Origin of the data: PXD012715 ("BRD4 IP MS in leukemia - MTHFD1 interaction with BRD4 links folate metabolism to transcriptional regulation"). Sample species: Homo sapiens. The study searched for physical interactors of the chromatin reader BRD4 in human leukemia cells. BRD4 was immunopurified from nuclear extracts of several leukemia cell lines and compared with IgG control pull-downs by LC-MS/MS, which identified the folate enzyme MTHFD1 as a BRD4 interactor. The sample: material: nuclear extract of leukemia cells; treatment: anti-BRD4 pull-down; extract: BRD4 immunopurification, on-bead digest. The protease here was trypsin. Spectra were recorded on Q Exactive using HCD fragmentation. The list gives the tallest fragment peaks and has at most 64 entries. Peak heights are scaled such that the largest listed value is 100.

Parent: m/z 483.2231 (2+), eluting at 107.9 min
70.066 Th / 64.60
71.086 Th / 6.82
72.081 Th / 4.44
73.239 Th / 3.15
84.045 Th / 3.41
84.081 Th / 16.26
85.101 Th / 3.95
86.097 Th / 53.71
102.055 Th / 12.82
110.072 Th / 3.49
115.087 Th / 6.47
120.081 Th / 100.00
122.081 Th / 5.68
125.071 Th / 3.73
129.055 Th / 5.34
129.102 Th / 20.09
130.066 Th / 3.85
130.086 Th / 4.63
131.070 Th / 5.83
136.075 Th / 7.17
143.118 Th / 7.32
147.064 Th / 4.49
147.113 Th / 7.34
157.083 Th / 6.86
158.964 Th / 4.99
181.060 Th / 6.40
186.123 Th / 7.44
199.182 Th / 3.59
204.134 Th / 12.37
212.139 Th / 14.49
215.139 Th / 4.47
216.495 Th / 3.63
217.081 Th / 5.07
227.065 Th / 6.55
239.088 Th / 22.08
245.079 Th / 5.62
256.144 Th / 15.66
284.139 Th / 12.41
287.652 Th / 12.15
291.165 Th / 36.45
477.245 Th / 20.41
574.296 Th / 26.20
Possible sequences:
* EDFPWSGK (99%)
Modifications: none; Chemical formula: C45H60N10O14; Explained intensity: 67%; Bonds covered: 6 of 7; Protein: ATP-dependent DNA helicase Q1 (RECQL, P46063); Residues: 71-78; Precursor neutral mass: 964.432 Da; Order taken from the database: E1-D2
Identified fragments: 147.113 = y1 | 204.134 = y2 | 291.165 = y3 | 477.245 = y4 | 574.296 = y5 | 287.652 = y5++ | 245.079 = b2 | 129.102 = y1-H2O | 130.086 = y1-NH3 | 186.123 = y2-H2O | 227.065 = b2-H2O | 102.055 = a1 | 217.081 = a2 | 256.144 = int. PW-CO | 284.139 = int. PW | 70.066 = imm. P | 84.045 = imm. E-H2O | 84.081 = imm. K-NH3 | 120.081 = imm. F